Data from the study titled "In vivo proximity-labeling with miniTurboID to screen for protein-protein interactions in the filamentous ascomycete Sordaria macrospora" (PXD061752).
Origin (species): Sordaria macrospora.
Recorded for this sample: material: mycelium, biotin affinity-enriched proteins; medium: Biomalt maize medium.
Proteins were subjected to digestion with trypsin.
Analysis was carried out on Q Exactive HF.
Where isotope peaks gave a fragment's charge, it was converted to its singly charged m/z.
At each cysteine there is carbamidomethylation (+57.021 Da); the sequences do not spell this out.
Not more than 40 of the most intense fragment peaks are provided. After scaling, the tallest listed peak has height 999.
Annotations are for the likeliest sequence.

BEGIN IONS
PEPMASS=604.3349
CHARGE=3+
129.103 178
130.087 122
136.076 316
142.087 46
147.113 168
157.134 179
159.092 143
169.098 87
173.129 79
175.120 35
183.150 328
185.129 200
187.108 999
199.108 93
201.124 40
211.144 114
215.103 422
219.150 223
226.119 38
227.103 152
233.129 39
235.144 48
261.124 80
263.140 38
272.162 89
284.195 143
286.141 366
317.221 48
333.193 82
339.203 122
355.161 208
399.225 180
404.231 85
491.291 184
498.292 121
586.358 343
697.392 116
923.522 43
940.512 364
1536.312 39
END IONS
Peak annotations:
- y1-H2O+, 129.10
- y1-NH3+, 130.09
- Y immonium, 136.08
- y1+, 147.11
- int AI-CO, 157.13
- int PL-CO, 183.15
- int AI, 185.13
- a2+, 187.11
- int PE-CO, 199.11
- int PL, 211.14
- b2+, 215.10
- int QP, 226.12
- int PE, 227.10
- int YP-CO, 233.13
- int VY-CO, 235.14
- int YP, 261.12
- int VY, 263.14
- int VAI, 284.20
- b3+, 286.14
- int QPI, 339.20
- int PEQ, 355.16
- b4+, 399.23
- b5+, 498.29
- y5+, 586.36
- y6-NH3+, 697.39
- y8+, 940.51
Proposed sequence: DVAIVYPLPEQPIQTK
Conf.: 90%
Calculated mass: 1809.9877 Da
Mass error: -2.6 ppm
Matched intensity: 82%
From protein: S-adenosylmethionine-dependent methyltransferase-like protein (SMACR_01917, A0A8S8ZDW9)
Protein positions: 325-340
Species: Sordaria macrospora
Precursor neutral mass: 1809.983 Da